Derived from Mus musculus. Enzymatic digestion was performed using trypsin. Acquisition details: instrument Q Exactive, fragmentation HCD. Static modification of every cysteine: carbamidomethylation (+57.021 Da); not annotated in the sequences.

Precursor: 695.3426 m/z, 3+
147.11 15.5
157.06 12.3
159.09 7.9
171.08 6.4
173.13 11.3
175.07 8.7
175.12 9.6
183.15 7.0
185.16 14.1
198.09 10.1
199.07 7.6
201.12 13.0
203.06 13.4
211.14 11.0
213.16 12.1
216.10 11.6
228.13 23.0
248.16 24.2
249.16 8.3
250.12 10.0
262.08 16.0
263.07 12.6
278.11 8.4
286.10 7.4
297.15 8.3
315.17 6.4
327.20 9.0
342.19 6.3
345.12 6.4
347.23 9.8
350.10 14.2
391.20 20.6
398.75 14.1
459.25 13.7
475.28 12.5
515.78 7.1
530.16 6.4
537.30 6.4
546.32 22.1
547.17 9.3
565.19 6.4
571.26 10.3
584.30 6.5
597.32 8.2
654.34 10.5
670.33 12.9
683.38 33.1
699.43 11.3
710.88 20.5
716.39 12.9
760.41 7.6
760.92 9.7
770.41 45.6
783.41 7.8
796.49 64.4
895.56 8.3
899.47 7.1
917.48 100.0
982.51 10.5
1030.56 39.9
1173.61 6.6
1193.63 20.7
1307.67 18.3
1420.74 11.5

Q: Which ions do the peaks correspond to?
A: 147.11 y(1) +K, 248.16 y(2) +T, 347.23 y(3) +V, 475.28 y(4) +Q, 546.32 y(5) +A, 683.38 y(6) +H, 342.19 y(6)(2+), 770.41 y(7) +S, 917.48 y(8) +F, 459.25 y(8)(2+), 1030.56 y(9) +I, 515.78 y(9)(2+), 1193.63 y(10) +Y, 597.32 y(10)(2+), 1307.67 y(11) +N, 654.34 y(11)(2+), 1420.74 y(12) +L, 710.88 y(12)(2+), 760.41 y(13)(2+) +V, 203.06 b(2) +SD, 350.10 b(3) +M[Oxidation], 565.19 b(5) +NT, 899.47 y(8)-H2O, 286.10 b(3)-CH4SO, 547.17 b(5)-H2O, 175.07 a(2), 173.13 int(TV-CO), 185.16 int(VL-CO), 198.09 int(NT-H2O), 201.12 int(TV), 213.16 int(VL), 216.10 int(NT), 228.13 int(LN), 250.12 int(NY-CO), 262.08 int(M[Oxidation]N), 263.07 int(DM[Oxidation]), 278.11 int(NY), 297.15 int(NTV-H2O), 315.17 int(NTV), 327.20 int(VLN), 391.20 int(LNY), 760.92 y(13)(2+) M+1

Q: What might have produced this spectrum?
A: SDM[Oxidation]NTVLNYIFSHAQVTK
Certainty: almost certain, 99%

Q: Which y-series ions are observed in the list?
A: y1, y2, y3, y4, y5, y6, y7, y8, y9, y10, y11, y12 and y13.

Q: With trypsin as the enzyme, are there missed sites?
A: None were missed.